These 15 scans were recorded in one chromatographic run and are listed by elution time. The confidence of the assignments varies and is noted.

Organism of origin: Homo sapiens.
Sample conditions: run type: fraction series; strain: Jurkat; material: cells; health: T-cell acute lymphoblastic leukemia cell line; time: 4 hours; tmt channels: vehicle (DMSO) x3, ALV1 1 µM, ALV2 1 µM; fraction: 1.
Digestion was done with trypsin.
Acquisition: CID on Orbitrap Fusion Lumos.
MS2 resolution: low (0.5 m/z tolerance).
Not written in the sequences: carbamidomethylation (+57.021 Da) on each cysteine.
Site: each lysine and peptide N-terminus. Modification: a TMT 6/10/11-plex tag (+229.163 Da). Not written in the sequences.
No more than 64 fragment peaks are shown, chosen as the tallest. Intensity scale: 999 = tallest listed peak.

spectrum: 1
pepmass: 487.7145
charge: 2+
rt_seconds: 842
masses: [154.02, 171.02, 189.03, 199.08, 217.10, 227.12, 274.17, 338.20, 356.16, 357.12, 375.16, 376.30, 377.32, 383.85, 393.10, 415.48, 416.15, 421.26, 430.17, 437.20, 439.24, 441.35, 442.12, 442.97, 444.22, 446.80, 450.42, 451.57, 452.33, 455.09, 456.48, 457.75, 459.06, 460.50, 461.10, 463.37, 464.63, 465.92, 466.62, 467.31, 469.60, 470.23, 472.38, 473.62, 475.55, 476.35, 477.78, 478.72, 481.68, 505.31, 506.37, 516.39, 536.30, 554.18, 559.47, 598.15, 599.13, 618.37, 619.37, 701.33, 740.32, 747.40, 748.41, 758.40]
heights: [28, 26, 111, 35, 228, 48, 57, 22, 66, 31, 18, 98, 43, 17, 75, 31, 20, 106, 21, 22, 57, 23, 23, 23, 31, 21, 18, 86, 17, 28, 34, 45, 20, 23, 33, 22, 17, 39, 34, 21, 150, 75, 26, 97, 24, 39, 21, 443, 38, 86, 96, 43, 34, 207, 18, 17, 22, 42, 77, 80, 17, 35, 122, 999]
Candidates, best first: none found

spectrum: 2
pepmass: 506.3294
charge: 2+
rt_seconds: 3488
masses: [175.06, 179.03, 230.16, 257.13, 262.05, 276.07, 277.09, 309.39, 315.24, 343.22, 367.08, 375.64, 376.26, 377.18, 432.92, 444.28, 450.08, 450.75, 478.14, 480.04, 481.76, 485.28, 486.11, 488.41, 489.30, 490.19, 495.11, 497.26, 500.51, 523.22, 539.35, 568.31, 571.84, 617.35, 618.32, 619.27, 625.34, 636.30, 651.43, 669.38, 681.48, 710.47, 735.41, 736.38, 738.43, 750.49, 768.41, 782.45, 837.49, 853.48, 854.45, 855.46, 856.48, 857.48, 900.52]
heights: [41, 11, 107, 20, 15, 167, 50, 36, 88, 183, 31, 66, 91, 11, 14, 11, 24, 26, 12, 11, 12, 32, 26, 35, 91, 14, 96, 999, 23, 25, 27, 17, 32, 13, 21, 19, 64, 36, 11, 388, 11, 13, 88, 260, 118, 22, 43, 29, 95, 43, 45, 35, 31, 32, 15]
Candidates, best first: not identified

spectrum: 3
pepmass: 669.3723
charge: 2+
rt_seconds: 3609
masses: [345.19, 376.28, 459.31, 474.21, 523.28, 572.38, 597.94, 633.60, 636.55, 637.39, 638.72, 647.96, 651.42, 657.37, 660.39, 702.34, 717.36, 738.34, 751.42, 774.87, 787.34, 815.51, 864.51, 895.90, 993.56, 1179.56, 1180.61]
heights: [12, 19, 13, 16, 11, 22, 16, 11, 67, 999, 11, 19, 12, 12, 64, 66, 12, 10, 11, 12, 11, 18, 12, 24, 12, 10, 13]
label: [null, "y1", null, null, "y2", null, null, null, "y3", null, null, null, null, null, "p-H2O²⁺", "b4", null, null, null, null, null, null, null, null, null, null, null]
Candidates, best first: {"DELDIM[Oxidation]K": "99%"}
Monoisotopic mass: 1336.7314 Da
Backbone bonds with an ion: 3 of 6
From protein: Trafficking protein particle complex subunit 6B (TRAPPC6B, Q86SZ2)
Protein positions: 60-66
Residues whose order the peaks leave open: D1-D4

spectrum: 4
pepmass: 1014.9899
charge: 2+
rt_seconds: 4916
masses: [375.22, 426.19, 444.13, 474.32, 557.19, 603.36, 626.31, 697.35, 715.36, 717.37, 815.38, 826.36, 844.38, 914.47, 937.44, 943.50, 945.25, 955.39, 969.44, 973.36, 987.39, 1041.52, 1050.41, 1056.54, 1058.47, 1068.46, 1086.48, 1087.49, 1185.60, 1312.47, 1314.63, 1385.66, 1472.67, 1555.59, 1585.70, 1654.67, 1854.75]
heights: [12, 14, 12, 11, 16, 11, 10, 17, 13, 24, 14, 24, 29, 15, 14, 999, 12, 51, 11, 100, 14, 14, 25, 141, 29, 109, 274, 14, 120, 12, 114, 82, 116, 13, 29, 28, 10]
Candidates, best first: not identified

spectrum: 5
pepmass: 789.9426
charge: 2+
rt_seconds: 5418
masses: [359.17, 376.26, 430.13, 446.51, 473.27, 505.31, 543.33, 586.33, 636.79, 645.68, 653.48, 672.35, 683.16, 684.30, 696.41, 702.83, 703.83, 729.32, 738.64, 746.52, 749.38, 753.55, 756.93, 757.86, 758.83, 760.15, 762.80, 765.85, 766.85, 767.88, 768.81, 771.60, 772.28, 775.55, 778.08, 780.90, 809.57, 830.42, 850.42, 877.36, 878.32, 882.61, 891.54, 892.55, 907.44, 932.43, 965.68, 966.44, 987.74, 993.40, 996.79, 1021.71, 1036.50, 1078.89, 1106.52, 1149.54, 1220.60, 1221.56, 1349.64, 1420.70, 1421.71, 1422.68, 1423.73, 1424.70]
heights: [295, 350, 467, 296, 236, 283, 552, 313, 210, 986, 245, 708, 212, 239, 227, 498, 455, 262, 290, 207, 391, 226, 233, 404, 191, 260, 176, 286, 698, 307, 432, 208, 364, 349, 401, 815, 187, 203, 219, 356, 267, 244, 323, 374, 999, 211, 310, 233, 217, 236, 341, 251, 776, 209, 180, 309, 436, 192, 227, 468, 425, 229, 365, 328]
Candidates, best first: not identified

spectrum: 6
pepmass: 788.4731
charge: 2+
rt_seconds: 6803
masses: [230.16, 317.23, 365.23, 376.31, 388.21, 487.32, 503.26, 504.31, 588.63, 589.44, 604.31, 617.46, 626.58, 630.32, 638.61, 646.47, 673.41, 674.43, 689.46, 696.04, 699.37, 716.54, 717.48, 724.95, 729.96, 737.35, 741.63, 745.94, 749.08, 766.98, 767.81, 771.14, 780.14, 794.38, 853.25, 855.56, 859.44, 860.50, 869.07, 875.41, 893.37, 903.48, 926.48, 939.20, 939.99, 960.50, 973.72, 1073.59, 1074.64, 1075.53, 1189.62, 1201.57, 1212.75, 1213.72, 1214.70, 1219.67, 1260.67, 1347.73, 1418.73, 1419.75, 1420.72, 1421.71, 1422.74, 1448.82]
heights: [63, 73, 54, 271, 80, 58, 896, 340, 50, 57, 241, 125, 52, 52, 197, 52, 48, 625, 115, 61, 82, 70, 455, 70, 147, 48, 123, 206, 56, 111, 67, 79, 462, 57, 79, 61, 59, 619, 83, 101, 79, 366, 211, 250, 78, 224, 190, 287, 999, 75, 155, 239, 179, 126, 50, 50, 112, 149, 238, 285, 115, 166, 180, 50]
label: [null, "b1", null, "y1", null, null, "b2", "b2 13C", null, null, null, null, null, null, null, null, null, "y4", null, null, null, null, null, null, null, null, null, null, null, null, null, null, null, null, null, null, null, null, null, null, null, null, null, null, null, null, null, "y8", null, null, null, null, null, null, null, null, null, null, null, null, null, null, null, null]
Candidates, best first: {"SWSGVRNALK": "60%", "none of these": "40%"}

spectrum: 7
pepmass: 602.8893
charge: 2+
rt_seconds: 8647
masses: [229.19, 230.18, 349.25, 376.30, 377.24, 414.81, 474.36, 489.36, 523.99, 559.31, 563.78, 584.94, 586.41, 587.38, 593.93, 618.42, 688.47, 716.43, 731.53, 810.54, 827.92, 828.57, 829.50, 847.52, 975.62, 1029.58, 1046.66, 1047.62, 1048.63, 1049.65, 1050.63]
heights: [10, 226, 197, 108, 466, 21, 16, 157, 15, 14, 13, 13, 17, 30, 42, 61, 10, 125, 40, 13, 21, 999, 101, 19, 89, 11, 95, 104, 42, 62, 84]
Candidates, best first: unassigned

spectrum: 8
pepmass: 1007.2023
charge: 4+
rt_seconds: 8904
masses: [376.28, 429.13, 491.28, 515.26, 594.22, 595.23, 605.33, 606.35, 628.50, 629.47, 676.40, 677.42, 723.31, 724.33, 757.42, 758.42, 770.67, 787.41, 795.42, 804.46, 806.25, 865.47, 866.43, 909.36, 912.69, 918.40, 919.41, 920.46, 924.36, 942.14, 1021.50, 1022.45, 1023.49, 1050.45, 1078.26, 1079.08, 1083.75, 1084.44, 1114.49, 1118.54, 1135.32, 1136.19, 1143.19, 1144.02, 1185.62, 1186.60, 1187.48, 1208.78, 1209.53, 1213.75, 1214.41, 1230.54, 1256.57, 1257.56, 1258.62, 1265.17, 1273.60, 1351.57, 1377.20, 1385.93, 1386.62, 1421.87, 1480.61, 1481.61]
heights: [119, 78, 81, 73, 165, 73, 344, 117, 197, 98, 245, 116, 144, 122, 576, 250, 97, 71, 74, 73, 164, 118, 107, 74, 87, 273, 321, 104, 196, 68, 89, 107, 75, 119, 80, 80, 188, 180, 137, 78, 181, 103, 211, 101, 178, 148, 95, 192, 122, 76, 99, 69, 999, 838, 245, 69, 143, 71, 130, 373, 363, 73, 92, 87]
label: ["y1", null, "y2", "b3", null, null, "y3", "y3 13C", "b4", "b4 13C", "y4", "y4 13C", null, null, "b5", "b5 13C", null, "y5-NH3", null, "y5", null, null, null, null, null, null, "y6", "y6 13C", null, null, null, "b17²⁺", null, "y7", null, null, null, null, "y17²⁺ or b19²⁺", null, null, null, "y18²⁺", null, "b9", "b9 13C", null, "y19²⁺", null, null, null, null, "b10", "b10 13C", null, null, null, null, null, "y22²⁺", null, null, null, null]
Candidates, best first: {"EGVIEPDTDAPQEMGDENAEITEEM[Oxidation]MDQANDK": "60%", "EGVIEPDTDAPQEMGDENAEITEEMM[Oxidation]DQANDK": "25%", "EGVIEPDTDAPQEM[Oxidation]GDENAEITEEMMDQANDK": "15%"}
From protein: Hsc70-interacting protein (ST13, P50502)
Protein positions: 86-117

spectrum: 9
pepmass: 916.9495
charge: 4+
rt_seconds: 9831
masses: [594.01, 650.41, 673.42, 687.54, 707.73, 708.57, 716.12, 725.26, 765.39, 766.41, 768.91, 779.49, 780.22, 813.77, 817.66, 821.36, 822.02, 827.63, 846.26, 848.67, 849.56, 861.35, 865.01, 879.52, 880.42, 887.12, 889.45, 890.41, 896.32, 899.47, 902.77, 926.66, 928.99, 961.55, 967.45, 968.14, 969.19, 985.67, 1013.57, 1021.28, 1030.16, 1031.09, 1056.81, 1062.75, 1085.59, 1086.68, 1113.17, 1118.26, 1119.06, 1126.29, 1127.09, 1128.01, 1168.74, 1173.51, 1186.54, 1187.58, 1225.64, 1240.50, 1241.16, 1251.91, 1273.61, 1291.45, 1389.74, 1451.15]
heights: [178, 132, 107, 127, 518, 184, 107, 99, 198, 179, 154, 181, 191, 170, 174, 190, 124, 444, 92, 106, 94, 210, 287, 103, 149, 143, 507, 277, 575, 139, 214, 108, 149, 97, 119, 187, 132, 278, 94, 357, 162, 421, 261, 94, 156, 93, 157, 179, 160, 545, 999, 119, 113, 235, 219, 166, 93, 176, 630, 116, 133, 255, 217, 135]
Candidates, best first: no reliable match

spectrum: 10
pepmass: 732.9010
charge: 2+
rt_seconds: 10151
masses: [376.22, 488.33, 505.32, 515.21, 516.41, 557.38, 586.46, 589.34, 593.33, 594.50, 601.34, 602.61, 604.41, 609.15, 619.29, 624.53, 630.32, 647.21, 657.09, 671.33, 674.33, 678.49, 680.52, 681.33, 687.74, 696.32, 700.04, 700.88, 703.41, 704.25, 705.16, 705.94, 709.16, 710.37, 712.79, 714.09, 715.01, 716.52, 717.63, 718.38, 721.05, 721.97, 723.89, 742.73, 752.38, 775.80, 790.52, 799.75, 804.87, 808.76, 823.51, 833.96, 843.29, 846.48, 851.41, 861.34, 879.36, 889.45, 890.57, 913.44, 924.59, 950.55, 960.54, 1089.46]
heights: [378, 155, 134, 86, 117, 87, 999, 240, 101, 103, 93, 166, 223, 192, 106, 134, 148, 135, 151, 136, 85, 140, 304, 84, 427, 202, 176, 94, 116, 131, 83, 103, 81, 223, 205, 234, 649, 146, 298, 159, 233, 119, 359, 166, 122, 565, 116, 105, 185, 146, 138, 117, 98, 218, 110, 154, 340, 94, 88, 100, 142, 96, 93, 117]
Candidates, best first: unknown

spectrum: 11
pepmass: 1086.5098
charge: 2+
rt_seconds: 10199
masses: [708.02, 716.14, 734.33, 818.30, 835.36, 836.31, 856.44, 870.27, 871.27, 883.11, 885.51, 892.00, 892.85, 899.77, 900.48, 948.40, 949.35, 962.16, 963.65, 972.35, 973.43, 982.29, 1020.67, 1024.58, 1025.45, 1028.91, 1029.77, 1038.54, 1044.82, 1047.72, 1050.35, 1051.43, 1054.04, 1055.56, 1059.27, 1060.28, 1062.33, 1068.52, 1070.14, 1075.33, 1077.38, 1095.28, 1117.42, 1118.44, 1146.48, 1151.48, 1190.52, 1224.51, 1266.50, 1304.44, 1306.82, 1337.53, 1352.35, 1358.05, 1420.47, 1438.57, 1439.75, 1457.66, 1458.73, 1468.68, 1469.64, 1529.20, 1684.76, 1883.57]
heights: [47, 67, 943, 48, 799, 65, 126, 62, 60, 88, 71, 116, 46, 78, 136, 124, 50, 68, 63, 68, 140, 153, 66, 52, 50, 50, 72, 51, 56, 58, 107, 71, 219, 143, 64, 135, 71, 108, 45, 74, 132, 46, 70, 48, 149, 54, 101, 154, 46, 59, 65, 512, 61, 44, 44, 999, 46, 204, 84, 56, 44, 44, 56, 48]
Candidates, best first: no peptide assigned

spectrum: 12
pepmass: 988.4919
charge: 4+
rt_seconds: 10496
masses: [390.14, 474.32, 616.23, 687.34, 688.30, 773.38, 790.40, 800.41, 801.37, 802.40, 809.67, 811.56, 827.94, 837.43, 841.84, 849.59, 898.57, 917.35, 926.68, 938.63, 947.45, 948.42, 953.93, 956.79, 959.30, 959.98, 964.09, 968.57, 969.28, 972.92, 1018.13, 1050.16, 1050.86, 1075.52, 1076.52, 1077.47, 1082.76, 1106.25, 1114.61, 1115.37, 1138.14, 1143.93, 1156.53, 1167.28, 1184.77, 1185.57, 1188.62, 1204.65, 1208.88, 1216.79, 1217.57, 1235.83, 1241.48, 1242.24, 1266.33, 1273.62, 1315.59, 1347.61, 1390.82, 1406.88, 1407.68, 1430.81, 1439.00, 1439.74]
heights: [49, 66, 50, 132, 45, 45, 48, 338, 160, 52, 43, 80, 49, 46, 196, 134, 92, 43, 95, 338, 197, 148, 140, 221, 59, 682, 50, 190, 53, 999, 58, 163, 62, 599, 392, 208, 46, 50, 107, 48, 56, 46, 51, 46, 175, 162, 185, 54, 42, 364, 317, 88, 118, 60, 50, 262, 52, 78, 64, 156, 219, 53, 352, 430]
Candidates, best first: no reliable match

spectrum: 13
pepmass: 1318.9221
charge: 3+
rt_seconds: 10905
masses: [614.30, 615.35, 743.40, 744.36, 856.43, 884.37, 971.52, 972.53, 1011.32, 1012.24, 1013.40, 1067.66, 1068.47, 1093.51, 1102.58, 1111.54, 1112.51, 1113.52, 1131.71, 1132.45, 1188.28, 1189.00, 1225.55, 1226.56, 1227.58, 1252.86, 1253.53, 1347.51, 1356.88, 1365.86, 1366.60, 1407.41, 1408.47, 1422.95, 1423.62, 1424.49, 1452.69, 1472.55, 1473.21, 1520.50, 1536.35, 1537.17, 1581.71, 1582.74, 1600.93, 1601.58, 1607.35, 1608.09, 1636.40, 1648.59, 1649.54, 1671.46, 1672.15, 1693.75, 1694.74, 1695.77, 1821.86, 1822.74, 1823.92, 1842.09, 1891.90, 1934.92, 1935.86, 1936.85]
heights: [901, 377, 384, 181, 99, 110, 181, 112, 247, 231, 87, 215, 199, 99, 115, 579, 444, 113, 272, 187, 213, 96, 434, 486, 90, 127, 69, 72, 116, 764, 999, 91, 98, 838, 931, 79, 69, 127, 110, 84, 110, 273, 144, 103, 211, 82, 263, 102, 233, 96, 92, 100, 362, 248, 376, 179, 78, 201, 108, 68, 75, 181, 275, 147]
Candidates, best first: no peptide assigned

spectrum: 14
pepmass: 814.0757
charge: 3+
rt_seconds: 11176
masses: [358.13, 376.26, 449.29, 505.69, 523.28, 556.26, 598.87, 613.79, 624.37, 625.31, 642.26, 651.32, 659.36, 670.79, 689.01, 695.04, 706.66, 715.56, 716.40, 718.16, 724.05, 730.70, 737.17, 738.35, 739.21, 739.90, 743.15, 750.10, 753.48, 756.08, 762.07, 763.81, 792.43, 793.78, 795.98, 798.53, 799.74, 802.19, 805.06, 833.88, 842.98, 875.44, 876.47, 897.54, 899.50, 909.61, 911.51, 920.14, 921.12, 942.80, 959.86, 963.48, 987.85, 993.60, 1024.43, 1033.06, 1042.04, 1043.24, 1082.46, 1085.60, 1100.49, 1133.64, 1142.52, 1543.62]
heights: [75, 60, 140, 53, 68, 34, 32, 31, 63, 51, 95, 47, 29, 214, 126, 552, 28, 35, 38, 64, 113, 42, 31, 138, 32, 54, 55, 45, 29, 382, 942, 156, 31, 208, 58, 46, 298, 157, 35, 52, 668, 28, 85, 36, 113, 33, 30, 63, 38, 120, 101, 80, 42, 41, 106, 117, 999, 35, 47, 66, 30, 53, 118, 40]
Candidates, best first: none found

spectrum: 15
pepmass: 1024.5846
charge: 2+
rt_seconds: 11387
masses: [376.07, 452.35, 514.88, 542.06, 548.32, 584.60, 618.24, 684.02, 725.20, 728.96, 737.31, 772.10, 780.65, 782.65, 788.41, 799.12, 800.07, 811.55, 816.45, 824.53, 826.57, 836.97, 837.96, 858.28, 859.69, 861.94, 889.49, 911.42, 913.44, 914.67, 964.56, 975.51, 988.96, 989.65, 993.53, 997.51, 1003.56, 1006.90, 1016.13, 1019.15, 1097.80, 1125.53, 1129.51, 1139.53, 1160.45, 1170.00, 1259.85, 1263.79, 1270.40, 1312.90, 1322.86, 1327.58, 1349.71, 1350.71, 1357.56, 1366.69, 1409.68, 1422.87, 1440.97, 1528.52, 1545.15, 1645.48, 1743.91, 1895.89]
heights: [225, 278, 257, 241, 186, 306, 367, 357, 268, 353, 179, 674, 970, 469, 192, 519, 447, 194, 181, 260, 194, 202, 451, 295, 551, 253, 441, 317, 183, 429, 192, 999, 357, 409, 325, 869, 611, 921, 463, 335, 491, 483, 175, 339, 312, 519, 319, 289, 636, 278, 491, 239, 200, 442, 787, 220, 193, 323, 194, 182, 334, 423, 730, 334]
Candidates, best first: no confident match